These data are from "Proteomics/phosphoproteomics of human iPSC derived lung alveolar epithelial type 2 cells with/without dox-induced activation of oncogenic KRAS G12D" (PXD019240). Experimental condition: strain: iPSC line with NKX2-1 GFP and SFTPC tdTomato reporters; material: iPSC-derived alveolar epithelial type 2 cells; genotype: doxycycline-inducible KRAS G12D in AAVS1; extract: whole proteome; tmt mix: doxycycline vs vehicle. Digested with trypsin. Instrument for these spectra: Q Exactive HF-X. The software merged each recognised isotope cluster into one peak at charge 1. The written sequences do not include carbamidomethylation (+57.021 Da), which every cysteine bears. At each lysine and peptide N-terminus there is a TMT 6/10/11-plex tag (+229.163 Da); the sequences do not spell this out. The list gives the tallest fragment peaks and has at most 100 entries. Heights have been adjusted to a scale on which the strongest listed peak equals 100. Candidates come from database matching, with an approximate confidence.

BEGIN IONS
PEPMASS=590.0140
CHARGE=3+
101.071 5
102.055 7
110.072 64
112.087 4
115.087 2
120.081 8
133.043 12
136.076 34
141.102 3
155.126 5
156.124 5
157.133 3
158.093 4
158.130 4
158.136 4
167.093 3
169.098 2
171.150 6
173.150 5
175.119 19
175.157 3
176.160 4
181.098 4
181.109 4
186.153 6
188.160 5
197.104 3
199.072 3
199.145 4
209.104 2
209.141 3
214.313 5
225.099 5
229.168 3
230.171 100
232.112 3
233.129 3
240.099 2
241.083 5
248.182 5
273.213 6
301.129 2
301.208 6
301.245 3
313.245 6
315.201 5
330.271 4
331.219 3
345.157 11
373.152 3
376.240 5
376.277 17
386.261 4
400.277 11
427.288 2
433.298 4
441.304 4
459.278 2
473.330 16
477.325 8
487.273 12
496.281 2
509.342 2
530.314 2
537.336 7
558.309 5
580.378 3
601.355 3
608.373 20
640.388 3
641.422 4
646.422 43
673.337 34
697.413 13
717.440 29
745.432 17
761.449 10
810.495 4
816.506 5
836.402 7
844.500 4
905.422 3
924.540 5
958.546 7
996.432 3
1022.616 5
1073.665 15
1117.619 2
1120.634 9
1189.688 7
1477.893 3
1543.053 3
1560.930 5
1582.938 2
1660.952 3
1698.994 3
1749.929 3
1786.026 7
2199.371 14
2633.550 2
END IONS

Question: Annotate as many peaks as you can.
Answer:
110.072 immonium H
136.076 immonium Y
230.171 cleaved tag
273.213 a1
301.208 b1
376.277 y1
400.277 b2
477.325 y2
509.342 a3
537.336 b3
580.378 a4
608.373 b4
640.388 y3
697.413 y4
717.440 a5
745.432 b5
810.495 y5
816.506 a6
844.500 b6
924.540 y6
958.546 b7

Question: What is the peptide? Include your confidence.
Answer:
1) AVHAHVNLGYTK - firm, 99%

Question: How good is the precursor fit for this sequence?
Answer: Theoretical m/z = 590.0139, thus error = +0.2 ppm.

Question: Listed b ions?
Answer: b1, b2, b3, b4, b5, b6 and b7.

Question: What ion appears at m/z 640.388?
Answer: Ion: y3. m/z: 640.388. Corresponds to the last 3 residues (YTK), charge 1+.

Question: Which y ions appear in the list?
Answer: y1, y2, y3, y4, y5 and y6.